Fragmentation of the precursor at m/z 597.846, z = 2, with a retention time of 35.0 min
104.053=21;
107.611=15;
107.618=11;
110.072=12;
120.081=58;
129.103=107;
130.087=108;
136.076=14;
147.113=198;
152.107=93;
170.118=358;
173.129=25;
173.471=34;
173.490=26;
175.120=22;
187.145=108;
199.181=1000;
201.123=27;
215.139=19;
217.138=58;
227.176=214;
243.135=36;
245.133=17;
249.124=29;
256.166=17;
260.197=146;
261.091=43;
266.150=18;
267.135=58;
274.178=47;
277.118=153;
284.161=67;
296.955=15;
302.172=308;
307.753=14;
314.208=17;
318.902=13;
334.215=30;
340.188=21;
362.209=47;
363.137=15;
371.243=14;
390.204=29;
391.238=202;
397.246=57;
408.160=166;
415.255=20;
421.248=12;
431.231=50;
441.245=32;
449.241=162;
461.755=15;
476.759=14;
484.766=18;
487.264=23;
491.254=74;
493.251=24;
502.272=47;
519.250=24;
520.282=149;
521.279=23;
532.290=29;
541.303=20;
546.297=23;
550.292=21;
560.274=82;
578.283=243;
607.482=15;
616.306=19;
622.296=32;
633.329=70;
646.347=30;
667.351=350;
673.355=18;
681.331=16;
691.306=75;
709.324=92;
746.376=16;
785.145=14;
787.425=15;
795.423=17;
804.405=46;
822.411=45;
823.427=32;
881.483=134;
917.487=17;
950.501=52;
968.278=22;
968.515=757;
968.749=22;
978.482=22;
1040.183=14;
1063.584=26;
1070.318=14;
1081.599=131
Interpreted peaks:
147.113: y1 +K
260.197: y2 +I
391.238: y3 +M
520.282: y4 +E
667.351: y5 +F
881.483: y6 +K[hydroxyisobutyryl]
441.245: y6++
968.515: y7 +S
484.766: y7++
1081.599: y8 +L
541.303: y8++
227.176: b2 +LL
314.208: b3 +S
129.103: y1-H2O
130.087: y1-NH3
502.272: y4-H2O
950.501: y7-H2O
1063.584: y8-H2O
787.425: b6-NH3
917.487: b7-H2O
199.181: a2
173.129: internal LS-CO
201.123: internal LS
217.138: internal MI-CO
245.133: internal MI
249.124: internal FE-CO
261.091: internal EM
274.178: internal SK[hydroxyisobutyryl]-CO
277.118: internal FE
284.161: internal SK[hydroxyisobutyryl]-H2O
302.172: internal SK[hydroxyisobutyryl]
334.215: internal K[hydroxyisobutyryl]F-CO
362.209: internal K[hydroxyisobutyryl]F
397.246: internal LSK[hydroxyisobutyryl]-H2O
408.160: internal FEM
415.255: internal LSK[hydroxyisobutyryl]
431.231: internal SK[hydroxyisobutyryl]F-H2O
449.241: internal SK[hydroxyisobutyryl]F
491.254: internal K[hydroxyisobutyryl]FE
578.283: internal SK[hydroxyisobutyryl]FE
622.296: internal K[hydroxyisobutyryl]FEM
104.053: imm(M)
120.081: imm(F)
Top hit: LLSK[hydroxyisobutyryl]FEMIK (fairly high)
Share of listed intensity explained: 75% | Bond coverage: 8 of 8 | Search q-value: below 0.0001 | Measured neutral mass: 1193.677 Da

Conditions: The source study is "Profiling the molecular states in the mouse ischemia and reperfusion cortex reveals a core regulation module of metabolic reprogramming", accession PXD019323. Species of origin: Mus musculus. Proteins were cut into peptides with trypsin. Acquisition: HCD on Q Exactive Plus.